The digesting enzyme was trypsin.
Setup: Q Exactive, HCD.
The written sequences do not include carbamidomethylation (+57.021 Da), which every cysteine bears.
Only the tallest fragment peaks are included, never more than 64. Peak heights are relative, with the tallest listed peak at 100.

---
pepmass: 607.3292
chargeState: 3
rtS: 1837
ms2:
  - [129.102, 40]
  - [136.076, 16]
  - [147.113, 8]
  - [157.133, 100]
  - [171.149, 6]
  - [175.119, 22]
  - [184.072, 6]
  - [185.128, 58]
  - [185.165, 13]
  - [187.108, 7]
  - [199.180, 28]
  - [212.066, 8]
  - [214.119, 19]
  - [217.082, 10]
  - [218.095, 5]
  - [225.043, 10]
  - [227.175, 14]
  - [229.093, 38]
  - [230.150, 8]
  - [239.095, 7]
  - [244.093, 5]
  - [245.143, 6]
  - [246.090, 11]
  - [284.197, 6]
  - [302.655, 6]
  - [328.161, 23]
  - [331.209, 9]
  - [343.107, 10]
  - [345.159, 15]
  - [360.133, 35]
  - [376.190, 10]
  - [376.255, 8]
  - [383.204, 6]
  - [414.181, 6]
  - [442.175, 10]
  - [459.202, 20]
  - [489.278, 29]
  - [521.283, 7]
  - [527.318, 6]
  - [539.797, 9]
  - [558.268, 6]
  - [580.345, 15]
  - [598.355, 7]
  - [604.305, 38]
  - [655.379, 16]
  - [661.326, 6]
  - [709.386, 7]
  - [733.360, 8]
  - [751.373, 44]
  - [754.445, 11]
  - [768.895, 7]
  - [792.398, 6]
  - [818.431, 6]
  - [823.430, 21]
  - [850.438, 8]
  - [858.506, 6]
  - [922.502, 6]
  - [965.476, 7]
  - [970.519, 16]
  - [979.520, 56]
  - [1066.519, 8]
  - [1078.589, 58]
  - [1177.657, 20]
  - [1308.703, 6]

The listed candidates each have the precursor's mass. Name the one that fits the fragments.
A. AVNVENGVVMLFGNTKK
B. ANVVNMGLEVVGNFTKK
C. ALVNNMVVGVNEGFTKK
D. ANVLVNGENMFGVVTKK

(C)

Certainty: 0.99
Ion assignments: [(147.11, "y1"), (376.26, "y3"), (580.35, "y5"), (709.39, "y6"), (823.43, "y7"), (922.50, "y8"), (979.52, "y9"), (1078.59, "y10"), (539.80, "y10^2"), (1177.66, "y11"), (1308.70, "y12"), (768.90, "y14^2"), (818.43, "y15^2"), (185.13, "b2"), (284.20, "b3"), (129.10, "y1-H2O"), (157.13, "a2"), (328.16, "internal VNN"), (345.16, "internal NMV"), (360.13, "internal NNM"), (459.20, "internal VNNM")]